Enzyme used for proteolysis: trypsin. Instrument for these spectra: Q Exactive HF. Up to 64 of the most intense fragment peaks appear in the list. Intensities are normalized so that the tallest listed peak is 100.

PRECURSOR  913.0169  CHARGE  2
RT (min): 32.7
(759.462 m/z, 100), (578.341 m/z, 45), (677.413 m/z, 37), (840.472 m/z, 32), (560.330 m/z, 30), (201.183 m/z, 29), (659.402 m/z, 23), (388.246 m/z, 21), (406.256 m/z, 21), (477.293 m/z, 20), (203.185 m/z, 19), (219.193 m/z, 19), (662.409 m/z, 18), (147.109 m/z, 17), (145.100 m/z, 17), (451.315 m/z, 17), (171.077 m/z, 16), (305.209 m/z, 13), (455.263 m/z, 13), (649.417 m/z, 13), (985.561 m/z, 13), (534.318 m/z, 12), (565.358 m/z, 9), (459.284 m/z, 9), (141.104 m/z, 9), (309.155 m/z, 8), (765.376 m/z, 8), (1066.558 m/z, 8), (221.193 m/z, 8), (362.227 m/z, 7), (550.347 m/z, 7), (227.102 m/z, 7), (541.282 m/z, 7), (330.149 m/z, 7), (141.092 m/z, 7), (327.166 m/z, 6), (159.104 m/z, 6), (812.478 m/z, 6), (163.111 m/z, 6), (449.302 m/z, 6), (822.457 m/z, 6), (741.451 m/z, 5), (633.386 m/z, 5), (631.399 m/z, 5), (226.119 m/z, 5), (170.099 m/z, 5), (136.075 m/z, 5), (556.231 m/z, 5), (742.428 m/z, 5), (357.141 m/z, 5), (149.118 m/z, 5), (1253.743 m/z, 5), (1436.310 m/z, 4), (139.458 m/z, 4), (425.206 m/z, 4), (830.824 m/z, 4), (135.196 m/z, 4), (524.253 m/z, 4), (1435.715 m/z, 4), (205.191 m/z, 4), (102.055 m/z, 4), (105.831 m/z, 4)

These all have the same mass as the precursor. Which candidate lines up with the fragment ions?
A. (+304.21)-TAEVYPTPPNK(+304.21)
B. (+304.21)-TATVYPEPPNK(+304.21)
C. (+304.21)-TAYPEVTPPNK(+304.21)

The answer is (+304.21)-TATVYPEPPNK(+304.21), option B. For the b and y ions, the match counts are 7 for A, 11 for B and 7 for C.

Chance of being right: 99%
Matched peaks: 102.055 [imm(E)], 136.075 [imm(Y)], 227.102 [int(PE)], 305.209 [intact tag], 309.155 [int(PPN)], 406.256 [b1], 449.302 [a2], 451.315 [y1], 459.284 [b2-18], 477.293 [b2], 550.347 [a3], 560.330 [b3-18], 565.358 [y2], 578.341 [b3], 649.417 [a4], 659.402 [b4-18], 662.409 [y3], 677.413 [b4], 741.451 [y4-18], 742.428 [y4-17], 759.462 [y4], 812.478 [a5], 822.457 [b5-18], 840.472 [b5], 985.561 [y6], 1066.558 [b7]